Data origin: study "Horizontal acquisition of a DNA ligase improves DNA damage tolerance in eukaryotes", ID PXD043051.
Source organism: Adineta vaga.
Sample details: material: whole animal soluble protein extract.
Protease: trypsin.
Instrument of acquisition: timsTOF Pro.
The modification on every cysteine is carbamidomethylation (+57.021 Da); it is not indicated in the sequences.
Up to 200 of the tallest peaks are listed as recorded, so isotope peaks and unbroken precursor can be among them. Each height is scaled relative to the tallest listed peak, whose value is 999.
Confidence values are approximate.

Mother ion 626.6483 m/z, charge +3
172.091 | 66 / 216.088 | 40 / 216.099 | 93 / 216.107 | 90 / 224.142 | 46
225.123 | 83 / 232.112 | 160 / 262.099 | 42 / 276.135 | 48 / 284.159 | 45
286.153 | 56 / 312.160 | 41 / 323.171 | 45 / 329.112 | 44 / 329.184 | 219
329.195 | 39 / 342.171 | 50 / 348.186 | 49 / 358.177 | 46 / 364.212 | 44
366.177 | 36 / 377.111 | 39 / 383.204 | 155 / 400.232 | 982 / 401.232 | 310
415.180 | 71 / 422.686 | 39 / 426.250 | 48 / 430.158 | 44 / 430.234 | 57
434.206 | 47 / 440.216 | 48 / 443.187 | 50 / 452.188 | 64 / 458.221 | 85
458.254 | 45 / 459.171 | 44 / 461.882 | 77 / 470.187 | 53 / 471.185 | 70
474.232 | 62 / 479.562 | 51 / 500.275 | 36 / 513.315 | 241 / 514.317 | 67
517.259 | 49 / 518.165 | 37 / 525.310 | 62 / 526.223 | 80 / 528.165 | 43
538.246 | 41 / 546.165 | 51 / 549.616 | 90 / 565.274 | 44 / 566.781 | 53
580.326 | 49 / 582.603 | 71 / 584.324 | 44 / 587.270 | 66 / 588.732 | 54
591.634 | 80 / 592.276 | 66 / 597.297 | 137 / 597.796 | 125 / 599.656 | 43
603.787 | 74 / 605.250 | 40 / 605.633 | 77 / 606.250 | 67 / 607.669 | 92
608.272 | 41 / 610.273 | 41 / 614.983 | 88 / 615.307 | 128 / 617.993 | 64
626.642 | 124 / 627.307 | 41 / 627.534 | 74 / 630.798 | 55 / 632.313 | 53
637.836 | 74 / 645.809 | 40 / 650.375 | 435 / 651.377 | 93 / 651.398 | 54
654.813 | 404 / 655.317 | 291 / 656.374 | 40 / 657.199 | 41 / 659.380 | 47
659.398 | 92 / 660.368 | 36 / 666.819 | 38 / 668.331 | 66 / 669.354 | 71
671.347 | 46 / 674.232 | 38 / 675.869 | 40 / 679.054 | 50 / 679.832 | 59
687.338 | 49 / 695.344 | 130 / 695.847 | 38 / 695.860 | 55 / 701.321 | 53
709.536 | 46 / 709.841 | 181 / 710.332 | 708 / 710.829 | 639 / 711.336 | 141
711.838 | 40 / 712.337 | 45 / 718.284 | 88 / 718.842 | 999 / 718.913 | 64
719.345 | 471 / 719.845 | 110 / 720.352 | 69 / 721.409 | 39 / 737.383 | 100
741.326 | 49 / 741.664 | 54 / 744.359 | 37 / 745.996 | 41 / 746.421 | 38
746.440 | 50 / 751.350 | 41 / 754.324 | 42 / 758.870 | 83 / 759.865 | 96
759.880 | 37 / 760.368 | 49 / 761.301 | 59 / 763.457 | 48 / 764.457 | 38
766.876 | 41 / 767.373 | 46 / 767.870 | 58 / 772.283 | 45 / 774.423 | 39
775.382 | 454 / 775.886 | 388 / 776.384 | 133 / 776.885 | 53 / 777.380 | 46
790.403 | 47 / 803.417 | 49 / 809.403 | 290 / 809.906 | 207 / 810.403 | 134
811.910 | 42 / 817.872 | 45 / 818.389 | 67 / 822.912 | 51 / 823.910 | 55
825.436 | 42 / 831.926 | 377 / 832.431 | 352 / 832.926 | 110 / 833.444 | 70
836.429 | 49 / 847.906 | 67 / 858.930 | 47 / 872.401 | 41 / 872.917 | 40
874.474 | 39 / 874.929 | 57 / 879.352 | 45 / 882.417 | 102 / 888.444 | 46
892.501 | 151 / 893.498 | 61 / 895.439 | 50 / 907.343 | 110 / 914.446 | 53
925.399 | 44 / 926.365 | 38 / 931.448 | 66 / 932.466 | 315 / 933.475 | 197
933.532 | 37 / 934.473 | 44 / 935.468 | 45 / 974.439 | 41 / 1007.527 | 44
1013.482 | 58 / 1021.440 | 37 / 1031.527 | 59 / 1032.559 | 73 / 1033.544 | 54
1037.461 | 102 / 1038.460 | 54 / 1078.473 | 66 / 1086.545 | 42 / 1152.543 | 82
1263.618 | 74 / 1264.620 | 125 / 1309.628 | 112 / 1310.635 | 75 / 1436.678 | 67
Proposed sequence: SQIIQDGEDELHIPQR
Assignment confidence: 99%
Other contenders: n/a
Modified residues: none
Formula: C79H128N24O29
Calculated mass: 1876.9279 Da
Precursor error: -2.6 ppm
Intensity explained: 49%
Backbone bonds with an ion: 11 of 15
Precursor neutral mass: 1876.923 Da
Explained peaks: 216.099 b2; 286.153 y2-NH3; 312.160 b3-NH3; 329.184 b3; 383.204 y3-NH3; 400.232 y3; 401.232 y3 isotope; 430.158 int. QDGE; 513.315 y4; 514.317 y4 isotope; 517.259 y13+++; 597.297 y10++; 597.796 y10++ isotope; 645.809 y11-H2O++; 650.375 y5; 651.377 y5 isotope; 654.813 y11++; 655.317 y11++ isotope; 668.331 b6-NH3; 709.841 y12-H2O++; 710.332 y12-NH3++; 710.829 y12-NH3++ isotope; 711.336 y12-NH3++ 2nd isotope; 711.838 y12-NH3++ 3rd isotope; 718.842 y12++; 719.345 y12++ isotope; 719.845 y12++ 2nd isotope; 720.352 y12++ 3rd isotope; 763.457 y6; 764.457 y6 isotope; 766.876 y13-NH3++; 767.373 y13-NH3++ isotope; 767.870 y13-NH3++ 2nd isotope; 775.382 y13++; 775.886 y13++ isotope; 776.384 y13++ 2nd isotope; 776.885 y13++ 3rd isotope; 831.926 y14++; 832.431 y14++ isotope; 832.926 y14++ 2nd isotope; 892.501 y7; 893.498 y7 isotope; 1007.527 y8; 1436.678 y12